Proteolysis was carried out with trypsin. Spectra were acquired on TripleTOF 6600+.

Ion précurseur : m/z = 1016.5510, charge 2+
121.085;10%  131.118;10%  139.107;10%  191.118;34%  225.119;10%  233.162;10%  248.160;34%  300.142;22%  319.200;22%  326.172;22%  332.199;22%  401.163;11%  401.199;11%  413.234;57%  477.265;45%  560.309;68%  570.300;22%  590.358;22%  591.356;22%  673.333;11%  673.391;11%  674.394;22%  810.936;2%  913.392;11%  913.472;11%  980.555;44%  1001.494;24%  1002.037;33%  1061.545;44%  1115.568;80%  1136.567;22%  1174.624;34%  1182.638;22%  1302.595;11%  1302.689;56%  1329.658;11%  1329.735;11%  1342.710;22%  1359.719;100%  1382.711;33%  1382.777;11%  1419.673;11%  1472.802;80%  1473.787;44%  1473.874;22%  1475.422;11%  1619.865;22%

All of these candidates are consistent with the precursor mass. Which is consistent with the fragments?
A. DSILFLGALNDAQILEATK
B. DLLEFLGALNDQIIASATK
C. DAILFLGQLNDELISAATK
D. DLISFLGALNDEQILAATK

It is C, DAILFLGQLNDELISAATK. Ion matches (b and y): 2 for A, 5 for B, 14 for C and 2 for D.

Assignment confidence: secure
Labelled peaks: y13 1359.719, y14 1472.802, b5 560.309, b4 413.234, y12 1302.689, y5 477.265, y10 1061.545, y2 248.160, y11 1174.624, y3 319.200, y6 590.358, b11-H2O 1182.638, y13-NH3 1342.710, y15 1619.865, b6 673.391, b12 1329.658